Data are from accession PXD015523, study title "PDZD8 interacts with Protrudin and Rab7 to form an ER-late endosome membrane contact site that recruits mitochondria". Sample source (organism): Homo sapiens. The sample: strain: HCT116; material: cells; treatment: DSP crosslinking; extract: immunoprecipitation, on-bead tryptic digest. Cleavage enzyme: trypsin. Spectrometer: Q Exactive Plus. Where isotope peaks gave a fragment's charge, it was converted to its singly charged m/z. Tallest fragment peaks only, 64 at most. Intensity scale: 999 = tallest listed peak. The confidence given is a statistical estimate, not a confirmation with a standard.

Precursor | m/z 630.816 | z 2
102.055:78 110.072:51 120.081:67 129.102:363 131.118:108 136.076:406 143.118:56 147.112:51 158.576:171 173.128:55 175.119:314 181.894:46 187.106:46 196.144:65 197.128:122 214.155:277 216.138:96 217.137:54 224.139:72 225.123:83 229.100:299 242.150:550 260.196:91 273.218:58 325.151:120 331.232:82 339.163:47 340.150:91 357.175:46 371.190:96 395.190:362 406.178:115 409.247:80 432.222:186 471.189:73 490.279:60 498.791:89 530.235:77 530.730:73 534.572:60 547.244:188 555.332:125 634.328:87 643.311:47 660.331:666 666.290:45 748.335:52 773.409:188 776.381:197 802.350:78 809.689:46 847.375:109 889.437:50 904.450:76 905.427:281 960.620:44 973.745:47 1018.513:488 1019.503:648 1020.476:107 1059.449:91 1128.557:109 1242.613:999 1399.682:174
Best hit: QLDMILDEQR
Probability correct: 99%
Modifications: none
Chemical formula: C52H89N15O19S
Theoretical neutral mass: 1259.6180 Da
Cleavages seen: 7 of 9
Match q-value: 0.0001
Precursor neutral mass: 1259.617 Da
Fragment assignments:
- 102.055: imm. E
- 175.119: y1
- 214.155: a2
- 224.139: b2-H2O
- 225.123: b2-NH3
- 242.150: b2
- 339.163: b3-H2O
- 340.150: b3-NH3
- 357.175: b3
- 432.222: y3
- 471.189: b4-NH3
- 547.244: y4
- 643.311: y5-NH3
- 660.331: y5
- 773.409: y6
- 904.450: y7